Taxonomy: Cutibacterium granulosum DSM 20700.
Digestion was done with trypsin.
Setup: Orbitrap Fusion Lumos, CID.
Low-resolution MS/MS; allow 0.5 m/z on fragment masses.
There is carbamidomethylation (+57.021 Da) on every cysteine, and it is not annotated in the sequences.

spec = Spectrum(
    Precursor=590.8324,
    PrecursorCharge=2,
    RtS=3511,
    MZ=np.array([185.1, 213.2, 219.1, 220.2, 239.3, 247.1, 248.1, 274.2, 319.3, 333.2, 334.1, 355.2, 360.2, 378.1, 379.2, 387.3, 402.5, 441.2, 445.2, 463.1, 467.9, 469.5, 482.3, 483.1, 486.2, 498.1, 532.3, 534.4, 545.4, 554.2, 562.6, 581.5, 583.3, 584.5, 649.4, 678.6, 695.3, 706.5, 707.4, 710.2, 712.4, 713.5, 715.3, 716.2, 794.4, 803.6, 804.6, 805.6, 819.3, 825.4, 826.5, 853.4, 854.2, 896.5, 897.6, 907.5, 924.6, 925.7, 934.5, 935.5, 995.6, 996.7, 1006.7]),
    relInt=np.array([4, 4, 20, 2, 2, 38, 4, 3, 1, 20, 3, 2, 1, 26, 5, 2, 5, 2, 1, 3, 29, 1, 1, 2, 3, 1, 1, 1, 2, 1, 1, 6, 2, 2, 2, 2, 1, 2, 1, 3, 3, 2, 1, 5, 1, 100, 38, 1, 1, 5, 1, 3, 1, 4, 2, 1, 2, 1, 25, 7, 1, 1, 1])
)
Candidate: VFMPGYVLVR [0.99]
Modified residues: none
Calculated mass: 1179.6474 Da
Backbone bonds with an ion: 4 of 9
From protein: Transcription termination/antitermination protein NusG (nusG, U1EU03)
Order taken from the database: V1-F2, G5-L8, V9-R10
Peak labels:
y7 803.6
y7 iso1 804.6
b2 247.1
y8 2+ 467.9
b3 378.1
y8 934.5
a2 219.1
y8 iso1 935.5
b3 iso1 379.2
y7 2+ 402.5
y2 274.2
y6 706.5
y6 iso1 707.4